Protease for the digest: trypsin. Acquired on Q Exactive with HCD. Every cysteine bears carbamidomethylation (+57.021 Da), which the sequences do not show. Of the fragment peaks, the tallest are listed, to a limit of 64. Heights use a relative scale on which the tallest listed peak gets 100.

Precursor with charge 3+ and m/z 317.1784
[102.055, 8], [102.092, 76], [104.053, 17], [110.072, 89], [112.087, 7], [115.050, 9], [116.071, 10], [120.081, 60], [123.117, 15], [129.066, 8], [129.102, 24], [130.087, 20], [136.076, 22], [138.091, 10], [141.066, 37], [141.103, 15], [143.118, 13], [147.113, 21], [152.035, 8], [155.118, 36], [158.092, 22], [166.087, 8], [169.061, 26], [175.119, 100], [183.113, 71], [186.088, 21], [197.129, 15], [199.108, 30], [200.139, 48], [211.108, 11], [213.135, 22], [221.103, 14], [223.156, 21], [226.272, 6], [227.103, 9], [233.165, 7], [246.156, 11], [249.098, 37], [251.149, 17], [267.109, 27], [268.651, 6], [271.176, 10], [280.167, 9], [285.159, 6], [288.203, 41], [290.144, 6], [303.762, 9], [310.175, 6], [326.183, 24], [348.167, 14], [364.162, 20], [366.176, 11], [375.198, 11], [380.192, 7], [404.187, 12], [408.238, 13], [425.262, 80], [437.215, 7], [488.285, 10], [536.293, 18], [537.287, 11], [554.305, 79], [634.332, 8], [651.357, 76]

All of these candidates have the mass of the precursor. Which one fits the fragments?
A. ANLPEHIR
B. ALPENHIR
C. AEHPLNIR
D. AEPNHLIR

ANLPEHIR, listed as A. Series b and y, matched ions: 8 for A, 4 for B, 2 for C and 2 for D.

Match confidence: 99%
Peak labels: imm E 102.055; imm H 110.072; imm R-NH3 112.087; a2 158.092; b2-NH3 169.061; y1 175.119; b2 186.088; int(PE-CO) 199.108; y3++ 213.135; int(HI-CO) 223.156; int(PE) 227.103; int(EH-H2O) 249.098; int(HI) 251.149; int(EH) 267.109; y4-H2O++ 268.651; a3 271.176; y2 288.203; y5++ 326.183; int(PEH) 364.162; int(EHI) 380.192; y3-NH3 408.238; y3 425.262; y4-H2O 536.293; y4 554.305; y5-NH3 634.332; y5 651.357